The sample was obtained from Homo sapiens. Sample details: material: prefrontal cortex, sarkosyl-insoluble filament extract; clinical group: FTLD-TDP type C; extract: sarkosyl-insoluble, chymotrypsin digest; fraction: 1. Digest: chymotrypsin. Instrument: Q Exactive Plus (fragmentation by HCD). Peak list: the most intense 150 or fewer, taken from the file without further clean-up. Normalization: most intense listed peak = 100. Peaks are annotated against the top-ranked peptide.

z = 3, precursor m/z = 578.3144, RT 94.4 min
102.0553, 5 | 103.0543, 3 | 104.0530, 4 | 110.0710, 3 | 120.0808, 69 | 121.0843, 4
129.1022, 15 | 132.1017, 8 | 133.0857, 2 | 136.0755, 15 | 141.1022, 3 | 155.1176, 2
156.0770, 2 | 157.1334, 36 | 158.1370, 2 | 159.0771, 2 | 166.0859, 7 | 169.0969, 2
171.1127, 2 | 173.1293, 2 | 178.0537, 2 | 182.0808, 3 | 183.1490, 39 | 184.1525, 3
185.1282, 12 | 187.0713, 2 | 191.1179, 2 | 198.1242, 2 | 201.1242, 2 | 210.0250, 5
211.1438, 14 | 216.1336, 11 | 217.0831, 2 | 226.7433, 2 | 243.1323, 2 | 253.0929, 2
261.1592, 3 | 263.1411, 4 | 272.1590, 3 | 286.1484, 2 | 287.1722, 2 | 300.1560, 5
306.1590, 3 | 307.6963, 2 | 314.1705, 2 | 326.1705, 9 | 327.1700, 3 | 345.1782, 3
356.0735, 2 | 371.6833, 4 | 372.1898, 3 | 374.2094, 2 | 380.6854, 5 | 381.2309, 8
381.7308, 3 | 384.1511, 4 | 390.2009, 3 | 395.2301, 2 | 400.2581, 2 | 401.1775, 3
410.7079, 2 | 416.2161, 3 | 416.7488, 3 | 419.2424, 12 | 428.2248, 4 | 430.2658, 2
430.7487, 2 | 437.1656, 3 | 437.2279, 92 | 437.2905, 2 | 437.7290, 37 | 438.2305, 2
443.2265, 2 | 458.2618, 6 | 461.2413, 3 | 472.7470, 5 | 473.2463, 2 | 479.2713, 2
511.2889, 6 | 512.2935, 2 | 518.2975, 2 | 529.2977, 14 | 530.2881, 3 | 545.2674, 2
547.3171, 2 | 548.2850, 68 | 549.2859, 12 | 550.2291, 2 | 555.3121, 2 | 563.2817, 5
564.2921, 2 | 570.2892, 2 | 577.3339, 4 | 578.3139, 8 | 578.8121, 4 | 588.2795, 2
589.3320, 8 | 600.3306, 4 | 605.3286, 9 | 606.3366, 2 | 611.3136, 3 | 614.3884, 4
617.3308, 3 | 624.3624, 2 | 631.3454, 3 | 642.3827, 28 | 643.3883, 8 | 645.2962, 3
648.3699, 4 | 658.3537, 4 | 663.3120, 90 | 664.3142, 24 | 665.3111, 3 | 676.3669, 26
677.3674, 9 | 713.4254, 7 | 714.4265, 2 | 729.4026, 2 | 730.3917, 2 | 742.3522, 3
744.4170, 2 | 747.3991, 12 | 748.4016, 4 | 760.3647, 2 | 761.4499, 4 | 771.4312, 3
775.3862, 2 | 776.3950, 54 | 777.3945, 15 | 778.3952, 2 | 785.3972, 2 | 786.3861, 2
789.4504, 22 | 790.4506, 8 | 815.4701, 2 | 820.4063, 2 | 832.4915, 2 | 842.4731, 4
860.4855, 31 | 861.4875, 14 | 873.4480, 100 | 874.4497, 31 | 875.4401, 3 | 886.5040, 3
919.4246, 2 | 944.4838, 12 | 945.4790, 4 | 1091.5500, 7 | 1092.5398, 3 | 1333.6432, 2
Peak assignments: 132.1017 y1, 263.1411 y2, 419.2424 y3, 548.2850 y4, 663.3120 y5, 776.3950 y6, 873.4480 y7, 437.2279 y7++, 944.4838 y8, 472.7470 y8++, 1091.5500 y9, 185.1282 b2, 272.1590 b3, 400.2581 b4, 529.2977 b5, 642.3827 b6, 789.4504 b7, 395.2301 b7++, 860.4855 b8, 430.7487 b8++, 479.2713 b9++, 645.2962 y5-H2O, 428.2248 y7-H2O++, 511.2889 b5-H2O, 771.4312 b7-H2O, 842.4731 b8-H2O, 157.1334 a2, 614.3884 a6, 761.4499 a7, 832.4915 a8, 578.3139 prec+++, 141.1022 internal AP-CO, 169.0969 internal AP, 173.1293 internal IS-CO, 183.1490 internal PL-CO, 198.1242 internal SK-H2O, 201.1242 internal IS, 211.1438 internal PL, 216.1336 internal SK, 243.1323 internal EI, 261.1592 internal IF, 286.1484 internal ER, 326.1705 internal PLD, 345.1782 internal SKE, 372.1898 internal EIF-H2O, 390.2009 internal EIF, 401.1775 internal DER, 458.2618 internal ISKE, 461.2413 internal EIFA, 518.2975 internal KEIF, 611.3136 internal PLDER, 742.3522 internal PLDERM, 102.0553 imm. E, 104.0530 imm. M, 120.0808 imm. F, 121.0843 imm. F isotope, 158.1370 a2 isotope, 184.1525 internal PL-CO isotope, 437.7290 y7++ isotope, 438.2305 y7++ 2nd isotope, 473.2463 y8++ isotope, 512.2935 b5-H2O isotope, 549.2859 y4 isotope, 643.3883 b6 isotope, 664.3142 y5 isotope, 777.3945 y6 isotope, 778.3952 y6 2nd isotope, 790.4506 b7 isotope, 861.4875 b8 isotope, 874.4497 y7 isotope, 945.4790 y8 isotope
Shortlist:
1. AISKEIFAPLDERML - 99%
Modified residues: none; Theoretical neutral mass: 1731.9229 Da; Precursor mass error: -0.9 ppm; Matched intensity: 77%; Backbone bonds with an ion: 13 of 14; Source protein: Syntaxin-binding protein 6 (STXBP6, Q8NFX7); Location: 6-20; Protein's organism: Homo sapiens; Cleavage: one end was not made by the enzyme; Order taken from the database: A1-I2